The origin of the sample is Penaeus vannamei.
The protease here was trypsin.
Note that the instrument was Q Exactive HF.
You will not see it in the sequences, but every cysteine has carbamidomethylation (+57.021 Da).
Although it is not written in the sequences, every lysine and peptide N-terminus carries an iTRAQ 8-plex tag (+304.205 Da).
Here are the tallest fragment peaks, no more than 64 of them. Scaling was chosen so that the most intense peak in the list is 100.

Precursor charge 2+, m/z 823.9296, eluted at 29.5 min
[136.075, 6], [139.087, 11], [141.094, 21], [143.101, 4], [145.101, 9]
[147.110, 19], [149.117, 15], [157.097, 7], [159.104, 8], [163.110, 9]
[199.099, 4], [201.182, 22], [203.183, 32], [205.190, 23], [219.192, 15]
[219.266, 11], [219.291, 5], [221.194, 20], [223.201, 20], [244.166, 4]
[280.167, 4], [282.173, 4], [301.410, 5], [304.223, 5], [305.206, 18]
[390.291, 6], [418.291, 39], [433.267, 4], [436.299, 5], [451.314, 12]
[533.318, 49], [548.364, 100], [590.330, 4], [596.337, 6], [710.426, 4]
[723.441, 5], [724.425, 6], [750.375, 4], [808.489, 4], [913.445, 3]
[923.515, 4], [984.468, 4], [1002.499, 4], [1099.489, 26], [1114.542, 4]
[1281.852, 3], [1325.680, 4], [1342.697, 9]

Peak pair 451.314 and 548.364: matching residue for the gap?
The residue matching the gap of 97.050 is proline (P), residue mass 97.053.

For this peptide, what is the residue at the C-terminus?
K, lysine.

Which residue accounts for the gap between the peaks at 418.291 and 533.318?
Subtraction gives 115.027, which matches the residue mass of aspartate (D) (115.027).

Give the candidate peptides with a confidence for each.
LDGCYADPK
How sure: 90%

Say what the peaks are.
y1 = 451.314, y2 = 548.364, y7 = 1114.542, b1 = 418.291, b2 = 533.318, b3 = 590.330, b4 = 750.375, b6 = 984.468, b7 = 1099.489, Y immonium = 136.075

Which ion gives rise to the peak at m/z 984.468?
m/z 984.468 is due to b6, that is, the first 6 residues (LDGCYA), charge 1+.

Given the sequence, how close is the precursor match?
The error is -9.0 ppm relative to the theoretical m/z of 823.9370.